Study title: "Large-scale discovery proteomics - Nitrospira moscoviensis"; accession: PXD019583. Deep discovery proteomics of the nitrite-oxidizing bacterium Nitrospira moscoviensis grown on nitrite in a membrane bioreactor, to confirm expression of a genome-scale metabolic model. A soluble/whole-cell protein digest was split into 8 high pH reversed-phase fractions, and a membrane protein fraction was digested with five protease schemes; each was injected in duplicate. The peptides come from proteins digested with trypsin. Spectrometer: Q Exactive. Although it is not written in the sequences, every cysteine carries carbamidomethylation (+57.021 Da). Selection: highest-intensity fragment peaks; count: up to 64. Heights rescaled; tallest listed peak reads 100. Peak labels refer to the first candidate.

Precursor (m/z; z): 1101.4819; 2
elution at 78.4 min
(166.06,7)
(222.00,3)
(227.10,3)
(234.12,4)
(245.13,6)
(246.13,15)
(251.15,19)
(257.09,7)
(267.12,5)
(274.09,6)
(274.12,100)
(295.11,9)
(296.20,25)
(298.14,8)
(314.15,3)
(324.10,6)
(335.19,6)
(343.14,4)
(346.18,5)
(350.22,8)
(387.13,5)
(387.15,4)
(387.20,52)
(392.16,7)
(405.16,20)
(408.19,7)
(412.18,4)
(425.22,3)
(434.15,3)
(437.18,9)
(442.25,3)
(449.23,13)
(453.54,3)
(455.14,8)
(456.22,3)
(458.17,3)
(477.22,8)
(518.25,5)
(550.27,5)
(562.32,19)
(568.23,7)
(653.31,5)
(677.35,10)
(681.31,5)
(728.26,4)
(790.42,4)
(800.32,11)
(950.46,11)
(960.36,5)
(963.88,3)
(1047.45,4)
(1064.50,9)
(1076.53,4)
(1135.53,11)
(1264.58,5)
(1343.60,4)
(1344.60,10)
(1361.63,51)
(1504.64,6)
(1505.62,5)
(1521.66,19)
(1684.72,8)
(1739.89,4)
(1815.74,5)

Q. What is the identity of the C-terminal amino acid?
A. K = lysine.

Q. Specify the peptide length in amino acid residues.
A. The peptide has 18 residues.

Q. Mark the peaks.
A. 335.19 = y3 +STK, 449.23 = y4 +N, 562.32 = y5 +L, 677.35 = y6 +D, 790.42 = y7 +L, 950.46 = y8 +C, 1064.50 = y9 +N, 1135.53 = y10 +A, 1264.58 = y11 +E, 1361.63 = y12 +P, 1521.66 = y13 +C, 1684.72 = y14 +Y, 1815.74 = y15 +M, 274.12 = b2 +LC, 387.20 = b3 +I, 518.25 = b4 +M, 681.31 = b5 +Y, 1344.60 = y12-NH3, 1504.64 = y13-NH3, 246.13 = a2, 653.31 = a5, 227.10 = PE internal, 245.13 = IM internal, 267.12 = MY-CO internal, 295.11 = MY internal, 298.14 = PEA internal, 324.10 = YC internal, 387.13 = CPE internal, 405.16 = CIM internal, 408.19 = IMY internal, 412.18 = PEAN internal, 455.14 = MYC internal, 568.23 = CIMY internal

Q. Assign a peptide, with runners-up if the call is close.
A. LCIMYCPEANCLDLNSTK
How sure: 99%

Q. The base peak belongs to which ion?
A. m/z 274.12, ion b2, the first 2 residues (LC), charge 1+.